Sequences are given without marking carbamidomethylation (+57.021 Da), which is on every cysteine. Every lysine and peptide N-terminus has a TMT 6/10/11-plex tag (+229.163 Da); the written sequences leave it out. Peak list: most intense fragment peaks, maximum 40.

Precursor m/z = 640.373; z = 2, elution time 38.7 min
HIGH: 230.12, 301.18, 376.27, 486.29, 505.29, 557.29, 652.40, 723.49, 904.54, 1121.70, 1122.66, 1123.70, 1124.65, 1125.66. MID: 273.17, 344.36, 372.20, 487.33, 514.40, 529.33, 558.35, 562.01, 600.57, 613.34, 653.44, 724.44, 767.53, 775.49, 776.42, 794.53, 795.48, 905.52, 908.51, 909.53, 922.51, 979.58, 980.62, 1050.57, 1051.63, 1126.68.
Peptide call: AANAAFEK
Assignment confidence: very strong, 99%
Molecular formula: C52[13C]8H96N12[15N]2O16
Bonds covered: 7 of 7
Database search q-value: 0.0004
Precursor neutral mass: 1278.731 Da
Stretches of unproven order: none
Fragment assignments:
a1+	273.17
b1+	301.18
a2+	344.36
b2+	372.20
y1+	376.27
b3+	486.29
b3+ 13C	487.33
y2+	505.29
b4+	557.29
b4+ 13C	558.35
y3+	652.40
y3+ 13C	653.44
y4+	723.49
y4+ 13C	724.44
b6+	775.49
y5+	794.53
y5+ 13C	795.48
b7+	904.54
b7+ 13C	905.52
y6+	908.51
y6+ 13C	909.53
y7+	979.58
y7+ 13C	980.62

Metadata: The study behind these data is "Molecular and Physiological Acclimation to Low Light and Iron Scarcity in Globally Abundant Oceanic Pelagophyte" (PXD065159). The sample analysed here came from Pelagomonas calceolata. Conditions of this sample: strain: CCMP1756; material: cells; medium: Aquil synthetic seawater; mixed conditions: iron replete, deplete and resupply at high and low light, day and night, plus pooled reference; fraction: 9. Protease for the digest: trypsin. Spectra were recorded on LTQ Orbitrap Velos using CID fragmentation. The fragment scans are low resolution (about ±0.5 m/z).